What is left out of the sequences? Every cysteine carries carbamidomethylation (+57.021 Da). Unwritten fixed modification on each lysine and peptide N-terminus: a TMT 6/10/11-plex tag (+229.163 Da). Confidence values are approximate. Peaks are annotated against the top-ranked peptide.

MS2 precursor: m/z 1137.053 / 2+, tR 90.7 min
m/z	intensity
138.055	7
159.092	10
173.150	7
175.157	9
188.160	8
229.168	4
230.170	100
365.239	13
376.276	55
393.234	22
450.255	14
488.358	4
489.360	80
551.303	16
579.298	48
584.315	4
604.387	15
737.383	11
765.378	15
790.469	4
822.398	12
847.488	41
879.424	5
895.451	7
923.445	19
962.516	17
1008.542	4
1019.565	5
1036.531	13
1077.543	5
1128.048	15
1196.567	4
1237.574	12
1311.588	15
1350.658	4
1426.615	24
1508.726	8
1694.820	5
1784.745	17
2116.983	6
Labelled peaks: imm. W = 159.092, cleaved tag = 230.170, a1 = 365.239, y1 = 376.276, b1 = 393.234, b2 = 450.255, y2 = 489.360, a3 = 551.303, b3 = 579.298, y3 = 604.387, a4 = 737.383, b4 = 765.378, y4 = 790.469, b5 = 822.398, y5 = 847.488, a6 = 895.451, b6 = 923.445, y6 = 962.516, a7 = 1008.542, b7 = 1036.531, y7 = 1077.543, parent-H2O(2+) = 1128.048, b8 = 1196.567, y8 = 1237.574, b9 = 1311.588, y9 = 1350.658, b10 = 1426.615, y11 = 1508.726, y12 = 1694.820, b13 = 1784.745
ID: YGEWGTICDDGWDIK [confident, 99%]
PTMs: only the fixed ones | Calculated mass: 2272.0876 Da | Share of listed intensity explained: 92% | Bonds covered: 14 of 14 | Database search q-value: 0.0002 | Source protein: Apoptosis inhibitor of macrophage (CD5L, W8VYQ1) | Protein positions: 42-56 | Neutral mass: 2272.091 Da

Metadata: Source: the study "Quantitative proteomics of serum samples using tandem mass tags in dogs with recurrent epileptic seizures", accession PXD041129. Taxonomy: Canis lupus. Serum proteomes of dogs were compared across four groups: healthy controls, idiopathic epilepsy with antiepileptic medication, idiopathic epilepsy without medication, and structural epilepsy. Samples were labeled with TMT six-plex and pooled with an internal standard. Recorded for this sample: material: serum. The proteins underwent trypsin digestion. The peptides were measured on Q Exactive.